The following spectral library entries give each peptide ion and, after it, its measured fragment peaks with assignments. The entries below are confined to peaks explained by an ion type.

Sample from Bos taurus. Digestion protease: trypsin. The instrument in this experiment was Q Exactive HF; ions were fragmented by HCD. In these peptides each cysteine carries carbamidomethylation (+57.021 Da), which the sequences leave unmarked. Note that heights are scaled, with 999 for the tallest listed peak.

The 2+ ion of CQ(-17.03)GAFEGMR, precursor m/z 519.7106
158.092	98	y1-NH3
175.119	560	y1
244.076	111	a2
272.070	247	b2
312.062	97	b3-NH3
329.091	999	b3
363.181	528	y3
372.134	98	a4
383.100	74	b4-NH3
400.130	142	b4
492.225	425	y4
639.291	720	y5
710.330	77	y6
767.356	323	y7
Certainty: fairly confident, 90%

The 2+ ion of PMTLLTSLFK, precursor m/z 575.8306
147.113	180	y1
201.106	999	a2
229.101	492	b2
330.150	234	b3
494.306	115	y4
708.425	238	y6
821.509	144	y7
922.567	760	y8
1053.584	191	y9
Certainty: confident, 99%